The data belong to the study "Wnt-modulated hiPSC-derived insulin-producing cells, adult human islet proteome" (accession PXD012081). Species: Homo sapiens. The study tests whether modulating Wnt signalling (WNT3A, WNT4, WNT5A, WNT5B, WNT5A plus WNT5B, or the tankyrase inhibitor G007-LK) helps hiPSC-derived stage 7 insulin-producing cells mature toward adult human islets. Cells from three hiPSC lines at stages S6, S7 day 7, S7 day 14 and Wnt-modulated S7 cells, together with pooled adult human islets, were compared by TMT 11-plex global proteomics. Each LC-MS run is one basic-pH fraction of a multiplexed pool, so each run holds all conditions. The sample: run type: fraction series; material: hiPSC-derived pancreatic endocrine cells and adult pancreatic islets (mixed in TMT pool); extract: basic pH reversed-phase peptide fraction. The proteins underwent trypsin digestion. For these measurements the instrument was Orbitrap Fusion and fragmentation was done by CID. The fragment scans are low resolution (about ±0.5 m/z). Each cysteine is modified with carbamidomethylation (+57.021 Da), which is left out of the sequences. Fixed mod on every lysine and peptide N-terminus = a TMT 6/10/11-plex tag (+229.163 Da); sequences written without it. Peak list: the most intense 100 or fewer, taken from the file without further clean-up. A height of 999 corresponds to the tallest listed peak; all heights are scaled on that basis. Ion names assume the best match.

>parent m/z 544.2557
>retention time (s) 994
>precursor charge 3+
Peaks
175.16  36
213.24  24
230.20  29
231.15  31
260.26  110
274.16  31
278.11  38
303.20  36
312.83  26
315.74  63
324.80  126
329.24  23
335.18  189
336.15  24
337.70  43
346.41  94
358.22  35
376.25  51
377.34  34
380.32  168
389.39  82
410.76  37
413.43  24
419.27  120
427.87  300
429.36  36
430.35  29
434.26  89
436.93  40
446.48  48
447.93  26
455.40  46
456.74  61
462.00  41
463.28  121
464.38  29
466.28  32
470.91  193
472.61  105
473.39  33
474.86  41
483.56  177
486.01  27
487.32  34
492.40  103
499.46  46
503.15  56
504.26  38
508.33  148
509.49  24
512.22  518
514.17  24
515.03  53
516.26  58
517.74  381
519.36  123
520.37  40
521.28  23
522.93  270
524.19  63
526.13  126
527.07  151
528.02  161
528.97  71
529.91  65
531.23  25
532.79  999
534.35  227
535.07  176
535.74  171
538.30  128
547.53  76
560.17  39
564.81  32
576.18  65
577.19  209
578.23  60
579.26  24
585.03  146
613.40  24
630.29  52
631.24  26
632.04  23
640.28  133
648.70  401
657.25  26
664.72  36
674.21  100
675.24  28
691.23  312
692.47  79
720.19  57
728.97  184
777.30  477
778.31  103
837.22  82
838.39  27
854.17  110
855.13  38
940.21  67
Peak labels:
b5 777.30
b9(2+) 648.70
y5 691.23
y6(2+) 427.87
y4 577.19
b6(2+) 470.91
y2 335.18
b10(2+) 728.97
b5-H2O(2+) 380.32
b7(2+) 528.02
b8(2+) 585.03
prec-H2O(3+) 538.30
y3 463.28
y6 854.17
b5 13C 778.31
y7(2+) 492.40
y5(2+) 346.41
b2 434.26
b5(2+) 389.39
y4 13C 578.23
y6 13C 855.13
y1 175.16
y3 13C 464.38
Proposed sequence: M(ox)GITEYNNQCR
Assignment confidence: secure, 99%
Source protein: Isoleucine--tRNA ligase, cytoplasmic (IARS1, P41252); Neutral mass: 1629.745 Da